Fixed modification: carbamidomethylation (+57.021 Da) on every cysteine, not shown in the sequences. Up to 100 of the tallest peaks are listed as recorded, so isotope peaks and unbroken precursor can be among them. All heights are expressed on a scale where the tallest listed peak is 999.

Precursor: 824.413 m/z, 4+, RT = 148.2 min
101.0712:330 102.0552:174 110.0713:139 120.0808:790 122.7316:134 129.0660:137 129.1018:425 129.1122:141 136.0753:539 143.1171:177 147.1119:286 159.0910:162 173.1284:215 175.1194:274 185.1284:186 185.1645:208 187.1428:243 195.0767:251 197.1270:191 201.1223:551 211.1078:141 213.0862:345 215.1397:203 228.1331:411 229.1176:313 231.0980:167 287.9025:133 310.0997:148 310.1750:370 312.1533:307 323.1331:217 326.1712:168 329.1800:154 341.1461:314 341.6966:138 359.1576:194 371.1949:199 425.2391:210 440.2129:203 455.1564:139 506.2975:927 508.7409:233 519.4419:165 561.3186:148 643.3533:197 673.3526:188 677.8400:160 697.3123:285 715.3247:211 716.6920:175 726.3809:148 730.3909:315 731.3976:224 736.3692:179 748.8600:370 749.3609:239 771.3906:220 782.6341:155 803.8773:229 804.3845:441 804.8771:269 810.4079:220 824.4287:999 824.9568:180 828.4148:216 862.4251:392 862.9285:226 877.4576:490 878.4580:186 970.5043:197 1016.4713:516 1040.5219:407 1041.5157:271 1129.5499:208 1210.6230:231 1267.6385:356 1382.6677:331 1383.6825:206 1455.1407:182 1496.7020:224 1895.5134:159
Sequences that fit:
- ETQVQELMGLVETLVQNN[+0.9840]GGLYFSHPVYK | good
Mods: deamidation on N18
Chemical formula: C148H228N36O47S
Calculated mass: 3293.6278 Da
Source protein: GTPase, IMAP family member 7 (Gimap7, Q8R379)
Neutral mass: 3293.623 Da
Residues whose order the peaks leave open: E1-T2, V4-E6, M8-G9, V11-L14, V15-Q16, G20-L21, P26-V27
Peak identities:
147.11  y1
310.18  y2
506.30  y4
643.35  y5
730.39  y6
877.46  y7
1040.52  y8
1210.62  y10
1267.64  y11
1382.67  y12
1496.70  y13
748.86  y13^2
862.43  y15^2
231.10  b2
359.16  b3
715.32  b6
828.41  b7
1016.47  b9
1129.55  b10
129.10  y1-H2O
803.88  y14-H2O^2
804.38  y14-NH3^2
213.09  b2-H2O
341.15  b3-H2O
440.21  b4-H2O
697.31  b6-H2O
810.41  b7-H2O
102.06  a1
187.14  internal-TL-CO
197.13  internal-PV
201.12  internal-VE-CO
211.11  internal-VE-H2O
215.14  internal-TL
228.13  internal-QV
229.12  internal-VE
329.18  internal-TQV
371.19  internal-QEL
101.07  imm. Q
110.07  imm. H
120.08  imm. F
136.08  imm. Y
731.40  y6 13C
749.36  y13^2 13C
862.93  y15^2 13C
878.46  y7 13C
1383.68  y12 13C

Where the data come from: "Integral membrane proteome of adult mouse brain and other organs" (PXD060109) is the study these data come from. The biological source of the sample is Mus musculus. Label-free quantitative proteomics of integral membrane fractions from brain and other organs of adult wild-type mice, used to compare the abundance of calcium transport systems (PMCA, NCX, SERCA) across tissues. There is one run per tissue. Sample conditions: genotype: wild type; material: spleen; extract: integral membrane fraction (carbonate-extracted); time: adult. Peptides were produced with trypsin as the protease.